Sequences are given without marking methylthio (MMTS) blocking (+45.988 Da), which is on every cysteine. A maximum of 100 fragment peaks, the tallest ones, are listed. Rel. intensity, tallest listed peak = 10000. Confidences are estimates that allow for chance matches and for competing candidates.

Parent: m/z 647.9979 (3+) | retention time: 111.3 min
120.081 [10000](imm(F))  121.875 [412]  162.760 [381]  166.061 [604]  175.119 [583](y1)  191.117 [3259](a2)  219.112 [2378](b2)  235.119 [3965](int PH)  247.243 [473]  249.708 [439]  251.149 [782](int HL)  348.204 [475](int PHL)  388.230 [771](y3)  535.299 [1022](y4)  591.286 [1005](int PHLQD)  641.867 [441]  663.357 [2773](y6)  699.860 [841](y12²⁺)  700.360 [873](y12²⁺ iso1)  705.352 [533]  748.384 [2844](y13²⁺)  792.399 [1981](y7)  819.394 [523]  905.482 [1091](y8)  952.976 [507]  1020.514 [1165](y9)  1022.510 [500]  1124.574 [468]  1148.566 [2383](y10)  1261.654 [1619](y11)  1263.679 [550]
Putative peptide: FALDPHLQDLEGAFVNR 99%
PTMs: none; Molecular formula: C88H132N24O26; Theoretical neutral mass: 1940.9745 Da; Share of listed intensity explained: 87%; Backbone bonds with an ion: 12 of 16; Protein's organism: Marchantia polymorpha; Measured neutral mass: 1940.972 Da; Residues whose order the peaks leave open: F1-A2, L3-D4, G12-A13, V15-N16

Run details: The biological material was derived from Marchantia polymorpha. Peptides were produced with trypsin as the protease. MS2 spectra: HCD, acquired on Orbitrap Exploris 480.